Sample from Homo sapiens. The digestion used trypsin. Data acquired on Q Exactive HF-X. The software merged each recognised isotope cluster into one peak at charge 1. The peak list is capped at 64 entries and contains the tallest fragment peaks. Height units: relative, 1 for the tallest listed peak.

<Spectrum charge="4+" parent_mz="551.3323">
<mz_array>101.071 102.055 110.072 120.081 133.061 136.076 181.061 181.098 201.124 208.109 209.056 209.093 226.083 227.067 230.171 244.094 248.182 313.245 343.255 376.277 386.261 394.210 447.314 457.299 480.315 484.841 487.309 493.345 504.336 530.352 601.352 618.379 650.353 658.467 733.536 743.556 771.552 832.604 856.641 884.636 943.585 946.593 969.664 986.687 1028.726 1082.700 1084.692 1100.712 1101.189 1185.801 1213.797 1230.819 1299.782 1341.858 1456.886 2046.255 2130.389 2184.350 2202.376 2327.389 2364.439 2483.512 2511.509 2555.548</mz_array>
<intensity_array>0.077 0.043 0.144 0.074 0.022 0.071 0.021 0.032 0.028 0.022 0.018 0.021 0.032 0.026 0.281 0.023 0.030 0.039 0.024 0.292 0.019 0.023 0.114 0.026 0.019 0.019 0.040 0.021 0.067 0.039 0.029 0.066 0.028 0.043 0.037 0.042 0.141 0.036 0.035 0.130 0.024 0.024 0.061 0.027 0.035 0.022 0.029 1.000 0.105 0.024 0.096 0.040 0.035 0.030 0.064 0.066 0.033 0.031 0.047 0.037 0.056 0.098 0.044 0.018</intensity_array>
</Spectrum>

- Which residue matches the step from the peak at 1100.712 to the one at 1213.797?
  They sit 113.085 apart, and that matches leucine or isoleucine (L/I) (residue mass 113.084).

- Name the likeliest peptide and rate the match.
  (tmt)-AK(tmt)LITDLQDQNQK(tmt)
Probability: 99%
Also possible: none

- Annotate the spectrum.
  y1 at 376.277 | y2 at 504.336 | y3 at 618.379 | b2 at 658.467 | b3 at 771.552 | b4 at 884.636 | b5++ at 493.345 | b6 at 1100.712 | b7 at 1213.797 | b8 at 1341.858 | b9 at 1456.886 | y2-NH3 at 487.309 | y3-NH3 at 601.352 | b6-H2O at 1082.700 | a3 at 743.556 | a4 at 856.641 | a7 at 1185.801 | QD internal at 244.094 | imm(Q) at 101.071 | tag ion at 230.171

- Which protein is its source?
  Kinesin-1 heavy chain (KIF5B, P33176), residues 727 to 739.

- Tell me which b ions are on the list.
  b2, b3, b4, b5, b6, b7, b8 and b9.